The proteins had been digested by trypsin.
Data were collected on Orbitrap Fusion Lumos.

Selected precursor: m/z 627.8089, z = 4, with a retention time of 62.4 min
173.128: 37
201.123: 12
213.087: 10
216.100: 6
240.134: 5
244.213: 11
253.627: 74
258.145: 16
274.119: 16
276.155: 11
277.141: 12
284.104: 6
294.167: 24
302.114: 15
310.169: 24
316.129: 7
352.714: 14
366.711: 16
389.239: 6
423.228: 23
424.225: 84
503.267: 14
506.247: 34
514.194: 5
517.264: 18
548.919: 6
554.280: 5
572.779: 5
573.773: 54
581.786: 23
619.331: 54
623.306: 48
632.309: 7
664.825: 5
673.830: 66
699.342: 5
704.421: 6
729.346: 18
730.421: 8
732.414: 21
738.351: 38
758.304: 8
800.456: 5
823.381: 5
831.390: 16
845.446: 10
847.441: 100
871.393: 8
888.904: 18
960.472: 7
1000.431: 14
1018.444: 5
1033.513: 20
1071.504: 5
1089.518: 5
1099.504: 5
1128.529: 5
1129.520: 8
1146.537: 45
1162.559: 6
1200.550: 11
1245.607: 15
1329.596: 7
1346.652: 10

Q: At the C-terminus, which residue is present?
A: K, lysine.

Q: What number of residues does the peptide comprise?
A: 21 residues in total.

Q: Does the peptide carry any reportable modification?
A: No, none to report.

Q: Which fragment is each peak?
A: y(2) = 276.155, y(3) = 389.239, y(6) = 730.421, y(7) = 845.446, y(7)^2+ = 423.228, y(8) = 960.472, y(9) = 1089.518, y(10) = 1146.537, y(10)^2+ = 573.773, y(11) = 1245.607, y(11)^2+ = 623.306, y(12) = 1346.652, y(12)^2+ = 673.830, y(13)^2+ = 738.351, y(14)^2+ = 831.390, y(15)^2+ = 888.904, b(2) = 294.167, b(4) = 506.247, b(4)^2+ = 253.627, b(5) = 619.331, b(5)^2+ = 310.169, b(6) = 732.414, b(6)^2+ = 366.711, b(7) = 847.441, b(7)^2+ = 424.225, b(8) = 1033.513, b(8)^2+ = 517.264, b(9) = 1162.559, b(9)^2+ = 581.786, b(10)^2+ = 632.309, y(2)-18 = 258.145, y(9)-18 = 1071.504, y(10)-18 = 1128.529, y(10)-17 = 1129.520, y(12)-18^2+ = 664.825, y(13)-18^2+ = 729.346, b(2)-17 = 277.141, b(9)-18^2+ = 572.779, b(14)-18^2+ = 823.381, a(6) = 704.421, int. TV-28 = 173.128, int. TV = 201.123, int. PD = 213.087, int. DW-28 = 274.119, int. DW = 302.114, int. WE = 316.129, int. PDLLD = 554.280

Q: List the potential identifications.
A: HRPDLLDWETVGEDDRANLEK
Match probability: 0.99